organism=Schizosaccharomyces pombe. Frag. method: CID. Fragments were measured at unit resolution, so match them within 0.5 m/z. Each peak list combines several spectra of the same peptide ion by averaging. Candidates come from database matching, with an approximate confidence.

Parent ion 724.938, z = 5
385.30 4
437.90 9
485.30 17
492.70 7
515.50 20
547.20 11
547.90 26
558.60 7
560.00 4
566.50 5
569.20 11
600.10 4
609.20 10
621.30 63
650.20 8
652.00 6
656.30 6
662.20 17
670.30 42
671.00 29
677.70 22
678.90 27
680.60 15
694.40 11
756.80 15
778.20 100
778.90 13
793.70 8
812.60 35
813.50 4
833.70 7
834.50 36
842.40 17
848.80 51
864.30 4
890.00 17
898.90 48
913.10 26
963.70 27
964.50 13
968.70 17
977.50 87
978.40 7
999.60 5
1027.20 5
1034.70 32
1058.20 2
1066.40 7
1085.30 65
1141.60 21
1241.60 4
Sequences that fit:
1. LHAYDEHLNM(ox)VLGDAEEIVTIFDDEETDKDK	very strong
Elemental formula: C156H238N38O59S
Theoretical neutral mass: 3619.6512 Da
Intensity explained: 55%
Source protein: LSM complex subunit lsm3 (lsm3, Q9Y7M4)
Organism: Schizosaccharomyces pombe
Order taken from the database: L1-Y4, D5-N9, M10-V11, G13-A15, V19-I21, F22-D24, E25-K31
Annotated peaks: [(864.30, "y7"), (1241.60, "y10"), (778.20, "y13 2+"), (834.50, "y14 2+"), (898.90, "y15 2+"), (963.70, "y16 2+"), (1085.30, "y19 2+"), (1141.60, "y20 2+"), (485.30, "b4"), (547.20, "b9 2+"), (670.30, "b11 2+"), (848.80, "b15 2+"), (913.10, "b16 2+"), (609.20, "b16 3+"), (977.50, "b17 2+"), (890.00, "y15-H2O 2+"), (968.70, "b17-H2O 2+")]